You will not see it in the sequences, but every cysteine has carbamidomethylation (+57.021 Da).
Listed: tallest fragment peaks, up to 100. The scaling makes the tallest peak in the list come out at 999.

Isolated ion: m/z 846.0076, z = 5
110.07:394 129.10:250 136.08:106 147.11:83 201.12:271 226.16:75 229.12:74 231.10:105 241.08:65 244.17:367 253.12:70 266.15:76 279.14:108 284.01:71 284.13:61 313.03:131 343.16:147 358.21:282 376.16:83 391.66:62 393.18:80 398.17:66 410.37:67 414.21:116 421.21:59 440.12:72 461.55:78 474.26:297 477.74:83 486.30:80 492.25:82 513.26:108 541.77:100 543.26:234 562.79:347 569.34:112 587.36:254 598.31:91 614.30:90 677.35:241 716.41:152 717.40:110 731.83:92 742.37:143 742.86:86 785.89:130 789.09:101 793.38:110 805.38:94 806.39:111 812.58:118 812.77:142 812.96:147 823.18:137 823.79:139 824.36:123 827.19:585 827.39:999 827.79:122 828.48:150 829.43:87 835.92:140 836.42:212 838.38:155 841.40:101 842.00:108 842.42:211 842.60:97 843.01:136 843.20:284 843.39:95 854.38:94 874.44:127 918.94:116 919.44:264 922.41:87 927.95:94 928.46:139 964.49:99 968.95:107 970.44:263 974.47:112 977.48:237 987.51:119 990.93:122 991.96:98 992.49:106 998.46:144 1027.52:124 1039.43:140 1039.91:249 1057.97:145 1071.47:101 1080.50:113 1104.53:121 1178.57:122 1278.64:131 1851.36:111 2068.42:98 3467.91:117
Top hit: LGPGEKYELHAGTESTPSVVVHVCESETEEEEETKNPK (confidence 90%)
Mods: only the fixed ones; Molecular formula: C179H281N47O69S; Precursor mass error: +8.8 ppm; Cleavages seen: 16 of 37; Species: Homo sapiens; Precursor neutral mass: 4225.002 Da
Marked peaks: 147.11 y(1), 244.17 y(2), 358.21 y(3), 486.30 y(4), 587.36 y(5), 716.41 y(6), 974.47 y(8), 731.83 y(12) 2+, 1080.50 y(29) 3+, 874.44 b(8), 987.51 b(9), 562.79 b(10) 2+, 598.31 b(11) 2+, 677.35 b(13) 2+, 835.92 b(16) 2+, 927.95 b(18) 2+, 977.48 b(19) 2+, 129.10 y(1)-H2O, 226.16 y(2)-H2O, 569.34 y(5)-H2O, 543.26 y(9)-H2O 2+, 1178.57 b(11)-NH3, 827.39 b(16)-NH3 2+, 918.94 b(18)-H2O 2+, 919.44 b(18)-NH3 2+, 842.60 precursor-NH3 5+, 284.13 int PGE, 421.21 int EKY, 110.07 imm H, 136.08 imm Y, 836.42 b(16) 2+ iso1, 928.46 b(18) 2+ iso1

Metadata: Sample origin: Homo sapiens. The digesting enzyme was trypsin. Fragmentation method: HCD.